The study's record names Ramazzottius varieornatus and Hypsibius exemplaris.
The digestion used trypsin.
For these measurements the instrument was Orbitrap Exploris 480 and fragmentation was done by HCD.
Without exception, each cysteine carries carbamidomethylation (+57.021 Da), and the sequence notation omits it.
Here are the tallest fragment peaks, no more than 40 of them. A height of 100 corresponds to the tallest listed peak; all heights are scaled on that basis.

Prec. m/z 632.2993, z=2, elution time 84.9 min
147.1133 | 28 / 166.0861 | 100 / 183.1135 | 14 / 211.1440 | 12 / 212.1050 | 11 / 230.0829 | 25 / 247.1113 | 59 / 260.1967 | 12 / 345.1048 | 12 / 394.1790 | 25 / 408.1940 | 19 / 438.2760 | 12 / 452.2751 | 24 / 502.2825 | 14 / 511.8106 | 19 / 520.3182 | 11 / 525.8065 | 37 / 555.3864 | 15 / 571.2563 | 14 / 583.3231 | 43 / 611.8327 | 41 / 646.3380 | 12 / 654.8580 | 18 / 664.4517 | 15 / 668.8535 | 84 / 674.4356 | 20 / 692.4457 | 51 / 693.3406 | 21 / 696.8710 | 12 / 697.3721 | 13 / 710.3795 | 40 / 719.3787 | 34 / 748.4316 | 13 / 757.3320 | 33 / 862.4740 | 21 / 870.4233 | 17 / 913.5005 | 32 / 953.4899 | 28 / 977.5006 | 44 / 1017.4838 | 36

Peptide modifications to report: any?
Yes - oxidation on M2 and oxidation on M8.

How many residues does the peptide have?
It has 9 residues.

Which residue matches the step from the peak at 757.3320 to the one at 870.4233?
For a gap of 113.0913, the match is leucine or isoleucine (L/I), with residue mass 113.0841.

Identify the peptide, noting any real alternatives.
VM(ox)FIWYNM(ox)K
Confidence: 99%

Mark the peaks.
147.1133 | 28 y1 / 166.0861 | 100 unknown / 183.1135 | 14 b2-CH4SO / 211.1440 | 12 unknown / 212.1050 | 11 unknown / 230.0829 | 25 unknown / 247.1113 | 59 b2 / 260.1967 | 12 unknown / 345.1048 | 12 unknown / 394.1790 | 25 b3 / 408.1940 | 19 y3 / 438.2760 | 12 unknown / 452.2751 | 24 unknown / 502.2825 | 14 unknown / 511.8106 | 19 unknown / 520.3182 | 11 unknown / 525.8065 | 37 unknown / 555.3864 | 15 unknown / 571.2563 | 14 y4 / 583.3231 | 43 unknown / 611.8327 | 41 unknown / 646.3380 | 12 unknown / 654.8580 | 18 unknown / 664.4517 | 15 unknown / 668.8535 | 84 unknown / 674.4356 | 20 unknown / 692.4457 | 51 unknown / 693.3406 | 21 b5 / 696.8710 | 12 unknown / 697.3721 | 13 unknown / 710.3795 | 40 unknown / 719.3787 | 34 unknown / 748.4316 | 13 unknown / 757.3320 | 33 y5 / 862.4740 | 21 unknown / 870.4233 | 17 y6 / 913.5005 | 32 unknown / 953.4899 | 28 y7-CH4SO / 977.5006 | 44 unknown / 1017.4838 | 36 y7